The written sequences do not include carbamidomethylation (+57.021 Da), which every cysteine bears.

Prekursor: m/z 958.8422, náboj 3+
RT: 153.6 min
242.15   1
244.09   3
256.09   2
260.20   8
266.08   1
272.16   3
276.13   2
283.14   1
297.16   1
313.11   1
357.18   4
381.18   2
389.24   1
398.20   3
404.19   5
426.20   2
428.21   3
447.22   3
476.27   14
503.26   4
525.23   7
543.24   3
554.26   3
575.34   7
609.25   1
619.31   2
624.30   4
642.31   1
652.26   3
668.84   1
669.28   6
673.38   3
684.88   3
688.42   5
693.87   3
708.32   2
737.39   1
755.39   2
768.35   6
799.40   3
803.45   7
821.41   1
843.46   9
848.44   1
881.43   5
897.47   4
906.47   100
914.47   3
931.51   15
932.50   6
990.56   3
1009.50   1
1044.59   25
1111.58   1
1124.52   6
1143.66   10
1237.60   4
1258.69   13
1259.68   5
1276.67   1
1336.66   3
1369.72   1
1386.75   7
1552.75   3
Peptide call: FQQVPAQPGQTSPLLQ[+0.9840]YFGILLDQGK (0.20); alternatively FQQVPAQPGQTSPLLQYFGILLDQGK picked at isotope +1 (0.20); alternatively anything else (0.60)
Neutral mass: 2873.505 Da
What each peak is, assuming the first: 803.45 = y14++ | 404.19 = b3 | 503.26 = b4 | 799.40 = b7 | 990.56 = y9 | 447.22 = y4 | 673.38 = y6 | 276.13 = b2

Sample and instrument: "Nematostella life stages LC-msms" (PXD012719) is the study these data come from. Sample from Nematostella vectensis. Eggs dejellied with cysteine; lysis in 8 M urea/ammonium bicarbonate, DTT/iodoacetamide, trypsin digestion, C18 StageTip desalting; nanoUHPLC 180-min gradient on 50 cm PepMap C18, Q Exactive Plus, data-dependent top-15 HCD. The protease used was trypsin. Fragmentation used: HCD.